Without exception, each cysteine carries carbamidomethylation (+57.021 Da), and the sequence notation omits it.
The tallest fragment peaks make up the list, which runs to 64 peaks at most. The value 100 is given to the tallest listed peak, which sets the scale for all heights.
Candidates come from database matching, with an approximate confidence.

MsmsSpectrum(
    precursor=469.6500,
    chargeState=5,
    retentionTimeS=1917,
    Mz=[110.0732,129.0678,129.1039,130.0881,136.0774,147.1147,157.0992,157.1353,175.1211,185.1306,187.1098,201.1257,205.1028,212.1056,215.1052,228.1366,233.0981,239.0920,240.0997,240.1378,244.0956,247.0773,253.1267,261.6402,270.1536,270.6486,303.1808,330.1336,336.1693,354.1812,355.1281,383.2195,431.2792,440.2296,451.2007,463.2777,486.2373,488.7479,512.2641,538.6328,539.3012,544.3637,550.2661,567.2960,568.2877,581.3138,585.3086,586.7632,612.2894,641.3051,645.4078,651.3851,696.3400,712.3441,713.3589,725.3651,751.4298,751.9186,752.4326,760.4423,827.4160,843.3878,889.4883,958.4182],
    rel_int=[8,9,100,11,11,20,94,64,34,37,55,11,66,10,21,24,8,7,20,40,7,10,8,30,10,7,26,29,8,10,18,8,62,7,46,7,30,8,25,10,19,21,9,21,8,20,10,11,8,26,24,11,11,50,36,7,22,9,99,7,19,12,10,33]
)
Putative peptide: EKNNVEQDLKEKEDTIKQR
Confidence: 0.99
Mods: none; Chemical formula: C97H166N30O37; Calculated mass: 2343.2030 Da; Precursor mass error: +4.5 ppm; Share of listed intensity explained: 22%; Bond coverage: 11 of 18; Organism: Homo sapiens; Order taken from the database: E1-N4, E6-Q7, L9-K12
Peaks accounted for: {"y1": 175.1211, "b2-H2O": 240.1378, "y2": 303.1808, "b3-H2O": 354.1812, "y3": 431.2792, "y11^3": 463.2777, "b4": 486.2373, "y4": 544.3637, "b5-H2O": 567.2960, "b5-NH3": 568.2877, "b5": 585.3086, "y5": 645.4078, "b6-H2O": 696.3400, "y12^2": 751.9186, "y6": 760.4423, "y7": 889.4883}
Probable second peptide in the scan: TMDVDMAEEHAR (3+, m/z 468.87): b2 233.0981, y3 383.2195, y4 512.2641, y5 641.3051, y6 712.3441, y7 843.3878, y8 958.4182

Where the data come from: Organism: Homo sapiens. Digestion enzyme: trypsin. Fragmentation by HCD.